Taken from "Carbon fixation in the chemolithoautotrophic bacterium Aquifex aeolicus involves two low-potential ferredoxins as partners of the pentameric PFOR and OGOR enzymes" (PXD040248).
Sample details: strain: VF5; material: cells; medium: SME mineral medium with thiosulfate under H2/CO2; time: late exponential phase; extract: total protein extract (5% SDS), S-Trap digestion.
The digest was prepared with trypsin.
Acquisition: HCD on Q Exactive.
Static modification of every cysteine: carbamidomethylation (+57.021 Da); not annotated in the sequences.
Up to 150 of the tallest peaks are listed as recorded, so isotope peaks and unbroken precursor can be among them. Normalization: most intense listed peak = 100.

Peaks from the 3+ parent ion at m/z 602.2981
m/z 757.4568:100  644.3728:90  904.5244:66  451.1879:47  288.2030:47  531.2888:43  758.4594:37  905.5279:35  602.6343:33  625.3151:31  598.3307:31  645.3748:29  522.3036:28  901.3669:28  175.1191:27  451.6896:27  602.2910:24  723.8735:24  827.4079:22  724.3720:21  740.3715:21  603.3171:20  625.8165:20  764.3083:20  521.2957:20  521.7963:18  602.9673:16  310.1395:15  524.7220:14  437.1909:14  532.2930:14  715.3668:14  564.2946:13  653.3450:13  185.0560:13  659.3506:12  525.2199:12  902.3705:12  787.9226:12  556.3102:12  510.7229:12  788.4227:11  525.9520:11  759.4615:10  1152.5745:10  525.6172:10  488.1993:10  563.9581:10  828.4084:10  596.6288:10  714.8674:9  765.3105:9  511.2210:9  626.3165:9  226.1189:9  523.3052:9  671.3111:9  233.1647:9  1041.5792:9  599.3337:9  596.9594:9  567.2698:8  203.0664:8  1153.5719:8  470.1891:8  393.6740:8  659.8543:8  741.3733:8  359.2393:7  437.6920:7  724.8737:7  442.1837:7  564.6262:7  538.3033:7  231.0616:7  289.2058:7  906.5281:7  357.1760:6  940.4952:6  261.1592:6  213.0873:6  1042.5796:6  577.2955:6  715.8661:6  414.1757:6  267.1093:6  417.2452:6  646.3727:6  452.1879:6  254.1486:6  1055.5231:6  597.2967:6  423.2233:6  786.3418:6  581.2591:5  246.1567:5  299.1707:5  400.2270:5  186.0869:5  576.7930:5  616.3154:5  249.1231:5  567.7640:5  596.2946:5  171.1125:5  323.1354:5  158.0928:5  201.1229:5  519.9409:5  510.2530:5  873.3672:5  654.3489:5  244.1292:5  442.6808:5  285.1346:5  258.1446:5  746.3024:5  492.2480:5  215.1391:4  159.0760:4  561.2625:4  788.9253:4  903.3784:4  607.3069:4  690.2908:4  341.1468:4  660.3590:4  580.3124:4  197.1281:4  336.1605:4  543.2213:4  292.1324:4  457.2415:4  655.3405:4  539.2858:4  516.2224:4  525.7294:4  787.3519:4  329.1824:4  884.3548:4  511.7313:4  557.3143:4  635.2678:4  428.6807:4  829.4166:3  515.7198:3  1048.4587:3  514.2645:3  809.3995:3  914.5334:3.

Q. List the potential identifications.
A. DDKEFEHFLLNEIR
Certainty: 99%
Could also be: none

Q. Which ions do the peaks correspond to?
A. 158.0928 y1-NH3, 175.1191 y1, 203.0664 a2, 231.0616 b2, 233.1647 int(FL-CO), 244.1292 int(DK), 258.1446 int(KE), 261.1592 int(FL), 267.1093 int(EH), 285.1346 int(HF), 288.2030 y2, 289.2058 y2 isotope, 341.1468 b3-H2O, 357.1760 int(LNE), 414.1757 int(FEH), 417.2452 y3, 442.1837 b7-H2O^2+, 451.1879 b7^2+, 451.6896 b7^2+ isotope, 452.1879 b7^2+ 2nd isotope, 470.1891 b4-H2O, 488.1993 b4, 514.2645 y4-NH3, 515.7198 b8-H2O^2+, 516.2224 b8-H2O^2+ isotope, 521.2957 y8^2+, 521.7963 y8^2+ isotope, 524.7220 b8^2+, 525.2199 b8^2+ isotope, 525.6172 y12^3+, 525.9520 y12^3+ isotope, 531.2888 y4, 532.2930 y4 isotope, 543.2213 int(EFEH), 563.9581 y13^3+, 564.2946 y13^3+ isotope, 564.6262 y13^3+ 2nd isotope, 581.2591 b9^2+, 596.2946 prec-H2O^3+, 596.6288 prec-NH3^3+, 596.9594 prec-NH3^3+ isotope, 597.2967 prec-NH3^3+ 2nd isotope, 635.2678 b5, 644.3728 y5, 645.3748 y5 isotope, 646.3727 y5 2nd isotope, 659.3506 y10^2+, 659.8543 y10^2+ isotope, 660.3590 y10^2+ 2nd isotope, 714.8674 y11-H2O^2+, 715.3668 y11-H2O^2+ isotope, 715.8661 y11-H2O^2+ 2nd isotope, 723.8735 y11^2+, 724.3720 y11^2+ isotope, 724.8737 y11^2+ 2nd isotope, 746.3024 b6-H2O, 757.4568 y6, 758.4594 y6 isotope, 759.4615 y6 2nd isotope, 764.3083 b6, 765.3105 b6 isotope, 787.9226 y12^2+, 788.4227 y12^2+ isotope, 788.9253 y12^2+ 2nd isotope, 901.3669 b7, 902.3705 b7 isotope, 903.3784 b7 2nd isotope, 904.5244 y7, 905.5279 y7 isotope, 906.5281 y7 2nd isotope, 1041.5792 y8, 1042.5796 y8 isotope
Another precursor seems to contribute: ASLGQVPPDLSSMYLAR, charge 3, m/z 602.31; its peaks: 159.0760 b2, 246.1567 y2, 329.1824 b4, 359.2393 y3, 457.2415 b5, 522.3036 y4, 556.3102 b6, 653.3450 y5, 740.3715 y6, 827.4079 y7, 940.4952 y8, 1055.5231 y9, 1152.5745 y10